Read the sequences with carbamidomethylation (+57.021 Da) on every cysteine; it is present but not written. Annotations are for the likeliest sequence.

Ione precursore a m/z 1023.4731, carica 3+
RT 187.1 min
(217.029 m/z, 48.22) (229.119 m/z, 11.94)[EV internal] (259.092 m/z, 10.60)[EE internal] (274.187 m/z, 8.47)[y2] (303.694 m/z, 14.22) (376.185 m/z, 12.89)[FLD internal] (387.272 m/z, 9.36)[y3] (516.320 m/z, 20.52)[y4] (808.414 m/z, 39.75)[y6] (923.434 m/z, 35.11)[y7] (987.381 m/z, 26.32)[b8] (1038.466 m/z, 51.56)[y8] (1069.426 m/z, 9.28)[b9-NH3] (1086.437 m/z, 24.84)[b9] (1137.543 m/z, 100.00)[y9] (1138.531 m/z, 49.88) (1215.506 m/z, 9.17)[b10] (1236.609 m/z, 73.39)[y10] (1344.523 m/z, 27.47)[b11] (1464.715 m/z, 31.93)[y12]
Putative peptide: M[Oxidation]FGYNTQEVEEFLDIVVDDYEELVR (near certain)
PTMs: oxidation on M1 | Calculated monoisotopic mass: 3067.4008 Da | Mass error: -1.1 ppm | Backbone bonds with an ion: 13 of 24 | Protein's organism: Streptococcus mutans

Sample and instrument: This one is from Streptococcus mutans serotype C. Sample conditions: material: cytoplasmic membrane; medium: Terleckyj defined medium; genotype: srtA deletion. The digest was prepared with trypsin. Instrument: Q Exactive HF.